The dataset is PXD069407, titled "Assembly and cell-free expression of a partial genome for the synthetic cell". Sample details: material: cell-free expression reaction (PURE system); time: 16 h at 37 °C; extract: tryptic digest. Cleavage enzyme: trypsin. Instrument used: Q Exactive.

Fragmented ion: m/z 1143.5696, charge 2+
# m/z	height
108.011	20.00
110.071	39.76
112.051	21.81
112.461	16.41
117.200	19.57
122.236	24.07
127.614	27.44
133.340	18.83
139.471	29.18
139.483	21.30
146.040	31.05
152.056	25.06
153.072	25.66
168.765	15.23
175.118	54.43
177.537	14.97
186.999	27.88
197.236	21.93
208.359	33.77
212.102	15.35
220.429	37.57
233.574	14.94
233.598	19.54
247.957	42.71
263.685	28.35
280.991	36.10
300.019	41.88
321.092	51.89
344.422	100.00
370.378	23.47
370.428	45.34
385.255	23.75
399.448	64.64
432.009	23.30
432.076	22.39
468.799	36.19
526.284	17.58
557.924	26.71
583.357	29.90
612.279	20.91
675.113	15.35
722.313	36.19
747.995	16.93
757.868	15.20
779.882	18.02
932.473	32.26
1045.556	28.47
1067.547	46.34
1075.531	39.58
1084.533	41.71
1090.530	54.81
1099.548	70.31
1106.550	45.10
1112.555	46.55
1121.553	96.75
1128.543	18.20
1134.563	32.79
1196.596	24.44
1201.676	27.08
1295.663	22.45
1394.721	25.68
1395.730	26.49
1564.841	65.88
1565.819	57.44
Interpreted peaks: 175.118 [y1 +R]; 385.255 [y3 +PL]; 583.357 [y5 +PT]; 1067.547 [y9]; 1196.596 [y10 +E]; 1295.663 [y11 +V]; 1394.721 [y12 +V]; 1564.841 [y14 +GI]; 722.313 [b7]; 1090.530 [b11]; 1099.548 [y20-17^2]; 1134.563 [parent-18^2]; 1395.730 [y12 M+1]
Best match: ASPSLLDGIVVEYYGTPTPLR with a calcium ion in place of two protons (+37.947 Da); the site is not settled
Confidence in the match: 0.40
Measured neutral mass: 2285.125 Da